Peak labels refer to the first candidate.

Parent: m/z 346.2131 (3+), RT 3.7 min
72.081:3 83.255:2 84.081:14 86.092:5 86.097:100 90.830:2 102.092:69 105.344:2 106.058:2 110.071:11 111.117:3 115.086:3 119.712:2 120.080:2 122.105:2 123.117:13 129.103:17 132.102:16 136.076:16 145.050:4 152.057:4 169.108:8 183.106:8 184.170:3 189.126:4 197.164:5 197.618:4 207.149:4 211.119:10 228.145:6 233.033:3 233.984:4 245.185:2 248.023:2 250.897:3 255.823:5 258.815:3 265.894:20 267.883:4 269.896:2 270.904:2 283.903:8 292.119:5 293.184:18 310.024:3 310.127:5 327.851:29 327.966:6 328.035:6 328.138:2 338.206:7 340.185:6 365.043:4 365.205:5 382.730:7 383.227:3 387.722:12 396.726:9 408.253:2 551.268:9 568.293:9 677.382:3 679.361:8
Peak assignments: 132.102: y1+; 245.185: y2+; 228.145: b2+; 365.205: b3+; 183.106: b3++; 551.268: b5+; 679.361: b6+; 340.185: b6++; 396.726: b7++; 211.119: b2-NH3+; 387.722: b7-H2O++; 84.081: immonium K-NH3; 86.097: immonium L/I; 110.071: immonium H
Candidate peptides:
1. ARHGEKLLL (secure)
Modified residues: none
Formula: C46H81N15O12
Calculated monoisotopic mass: 1035.6189 Da
Share of listed intensity explained: 39%
Cleavages seen: 6 of 8
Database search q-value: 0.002
Source protein: Tripartite motif-containing protein 5 (TRIM5, Q9C035)
Position in protein: 96-104
Organism: Homo sapiens
Observed mass: 1035.617 Da

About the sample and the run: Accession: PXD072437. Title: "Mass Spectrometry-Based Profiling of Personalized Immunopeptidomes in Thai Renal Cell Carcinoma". Taxon: Homo sapiens. The sample: material: kidney tumour tissue; clinical group: renal cell carcinoma; extract: HLA class I immunopeptides (W6/32 immunoprecipitation); fraction: 2. Prep note: protease digestion skipped. Spectrometer: Q Exactive HF.